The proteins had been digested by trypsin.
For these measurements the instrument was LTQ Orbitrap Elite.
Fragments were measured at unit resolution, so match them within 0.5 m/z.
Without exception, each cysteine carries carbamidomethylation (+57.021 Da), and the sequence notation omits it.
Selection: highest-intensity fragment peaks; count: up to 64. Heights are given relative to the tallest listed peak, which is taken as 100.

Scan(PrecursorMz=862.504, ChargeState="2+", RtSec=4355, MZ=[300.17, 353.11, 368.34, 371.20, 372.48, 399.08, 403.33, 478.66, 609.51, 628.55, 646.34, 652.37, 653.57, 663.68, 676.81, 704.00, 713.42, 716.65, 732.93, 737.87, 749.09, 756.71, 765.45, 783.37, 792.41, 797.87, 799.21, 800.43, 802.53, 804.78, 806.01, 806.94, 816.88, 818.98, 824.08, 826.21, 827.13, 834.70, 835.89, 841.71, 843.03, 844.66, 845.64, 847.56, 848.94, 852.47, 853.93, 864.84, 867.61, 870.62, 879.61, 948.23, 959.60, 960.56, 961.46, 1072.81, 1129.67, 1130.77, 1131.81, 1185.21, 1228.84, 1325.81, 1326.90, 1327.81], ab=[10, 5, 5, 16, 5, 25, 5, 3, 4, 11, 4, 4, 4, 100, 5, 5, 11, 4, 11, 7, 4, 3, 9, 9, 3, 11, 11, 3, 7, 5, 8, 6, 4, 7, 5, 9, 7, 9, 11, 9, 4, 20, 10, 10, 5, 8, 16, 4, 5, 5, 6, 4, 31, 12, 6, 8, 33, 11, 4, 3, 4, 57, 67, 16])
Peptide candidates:
1. LEGVPVGISSGAALAAAIK, fairly high, 90%
Mods: none
Formula: C77H134N20O24
Share of listed intensity explained: 44%
Backbone bonds with an ion: 8 of 18
Measured neutral mass: 1722.993 Da
Matched peaks: 300.17 b3 | 371.20 a4 | 652.37 b7 | 663.68 y15^2 | 713.42 y16^2 | 765.45 b8 | 806.01 y18^2 | 852.47 b9 | 959.60 y11 | 960.56 y11 M+1 | 1072.81 y12 | 1129.67 y13 | 1130.77 y13 M+1 | 1228.84 y14 | 1325.81 y15